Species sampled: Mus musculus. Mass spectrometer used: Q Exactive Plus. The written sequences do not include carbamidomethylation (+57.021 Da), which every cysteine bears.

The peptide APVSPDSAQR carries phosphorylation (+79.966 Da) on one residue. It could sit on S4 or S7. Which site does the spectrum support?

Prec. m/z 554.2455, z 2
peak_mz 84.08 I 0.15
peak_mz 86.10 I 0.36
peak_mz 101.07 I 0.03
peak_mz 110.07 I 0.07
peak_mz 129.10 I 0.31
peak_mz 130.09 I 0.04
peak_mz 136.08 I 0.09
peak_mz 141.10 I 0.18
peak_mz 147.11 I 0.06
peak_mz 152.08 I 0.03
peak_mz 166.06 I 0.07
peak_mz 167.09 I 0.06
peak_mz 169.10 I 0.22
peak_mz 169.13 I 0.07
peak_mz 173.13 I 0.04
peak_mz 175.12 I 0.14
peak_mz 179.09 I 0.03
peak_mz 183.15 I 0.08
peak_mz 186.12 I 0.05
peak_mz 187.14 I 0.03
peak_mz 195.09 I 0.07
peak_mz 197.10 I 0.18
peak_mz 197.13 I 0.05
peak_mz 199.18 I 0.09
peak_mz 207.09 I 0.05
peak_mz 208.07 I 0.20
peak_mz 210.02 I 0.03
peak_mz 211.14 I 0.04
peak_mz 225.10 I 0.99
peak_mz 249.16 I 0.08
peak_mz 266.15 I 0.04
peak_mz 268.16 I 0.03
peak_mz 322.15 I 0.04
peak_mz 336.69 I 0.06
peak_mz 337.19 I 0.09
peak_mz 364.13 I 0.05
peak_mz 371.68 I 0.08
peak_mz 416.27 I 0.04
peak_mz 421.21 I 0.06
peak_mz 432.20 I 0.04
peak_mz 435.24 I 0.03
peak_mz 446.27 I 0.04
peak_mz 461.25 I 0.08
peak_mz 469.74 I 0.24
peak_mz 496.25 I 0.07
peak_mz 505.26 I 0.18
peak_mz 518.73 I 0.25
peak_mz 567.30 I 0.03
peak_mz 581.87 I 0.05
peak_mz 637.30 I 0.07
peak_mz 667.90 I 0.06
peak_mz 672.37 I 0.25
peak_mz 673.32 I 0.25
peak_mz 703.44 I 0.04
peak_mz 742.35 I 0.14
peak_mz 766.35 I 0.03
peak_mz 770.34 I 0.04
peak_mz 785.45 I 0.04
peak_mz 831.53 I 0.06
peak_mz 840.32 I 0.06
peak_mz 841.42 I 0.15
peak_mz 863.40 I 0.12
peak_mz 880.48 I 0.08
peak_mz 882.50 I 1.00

It is on S4, making the peptide APVS[Phospho]PDSAQR. S4, not S7, is consistent with y4 at 461.25 and y6 at 673.32.

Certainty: high
Ion assignments: 175.12 (y1), 461.25 (y4), 673.32 (y6), 840.32 (y7), 518.73 (y9++), 169.10 (b2), 268.16 (b3), 742.35 (y7-H3PO4), 371.68 (y7-H3PO4++), 841.42 (y8-H3PO4), 421.21 (y8-H3PO4++), 469.74 (y9-H3PO4++), 337.19 (b4-H3PO4), 141.10 (a2), 505.26 (precursor-H3PO4++), 364.13 (internal PVS[Phospho]), 101.07 (immonium Q)